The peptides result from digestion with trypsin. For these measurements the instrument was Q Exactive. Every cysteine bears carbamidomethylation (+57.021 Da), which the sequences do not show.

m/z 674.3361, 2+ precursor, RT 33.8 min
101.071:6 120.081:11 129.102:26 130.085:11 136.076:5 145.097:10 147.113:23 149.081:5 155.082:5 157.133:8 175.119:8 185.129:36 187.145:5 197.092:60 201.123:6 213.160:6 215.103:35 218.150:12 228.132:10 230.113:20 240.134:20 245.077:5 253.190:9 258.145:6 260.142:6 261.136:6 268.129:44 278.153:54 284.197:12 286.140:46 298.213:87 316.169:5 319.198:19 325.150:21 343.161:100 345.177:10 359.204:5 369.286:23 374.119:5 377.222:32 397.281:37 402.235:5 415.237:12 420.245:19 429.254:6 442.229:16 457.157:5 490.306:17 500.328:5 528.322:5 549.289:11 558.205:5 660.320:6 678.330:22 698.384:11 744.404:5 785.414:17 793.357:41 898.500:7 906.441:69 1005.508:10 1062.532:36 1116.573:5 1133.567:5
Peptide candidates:
* (ac)-ATAGVLDEETTAK (firm, 99%)
Modified residues: acetylation on the N-terminus | Elemental formula: C56H94N14O24 | Theoretical neutral mass: 1346.6565 Da | From protein: Uncharacterized protein (LOC112274364, A0A2K1IS33) | Stretches of unproven order: A1-T2
Peak identities:
101.071 6 unassigned
120.081 11 unassigned
129.102 26 y1-H2O
130.085 11 y1-NH3
136.076 5 unassigned
145.097 10 unassigned
147.113 23 y1
149.081 5 unassigned
155.082 5 unassigned
157.133 8 unassigned
175.119 8 unassigned
185.129 36 unassigned
187.145 5 unassigned
197.092 60 b2-H2O
201.123 6 y2-NH3
213.160 6 internal VL
215.103 35 b2
218.150 12 y2
228.132 10 internal AGV
230.113 20 internal TAG
240.134 20 unassigned
245.077 5 internal DE
253.190 9 unassigned
258.145 6 a3
260.142 6 unassigned
261.136 6 unassigned
268.129 44 b3-H2O
278.153 54 unassigned
284.197 12 unassigned
286.140 46 b3
298.213 87 unassigned
316.169 5 unassigned
319.198 19 y3
325.150 21 b4-H2O
343.161 100 b4
345.177 10 unassigned
359.204 5 unassigned
369.286 23 unassigned
374.119 5 internal DEE
377.222 32 unassigned
397.281 37 unassigned
402.235 5 y4-H2O
415.237 12 unassigned
420.245 19 y4
429.254 6 unassigned
442.229 16 b5
457.157 5 unassigned
490.306 17 unassigned
500.328 5 unassigned
528.322 5 unassigned
549.289 11 y5
558.205 5 unassigned
660.320 6 y6-H2O
678.330 22 y6
698.384 11 unassigned
744.404 5 unassigned
785.414 17 unassigned
793.357 41 y7
898.500 7 unassigned
906.441 69 y8
1005.508 10 y9
1062.532 36 y10
1116.573 5 unassigned
1133.567 5 y11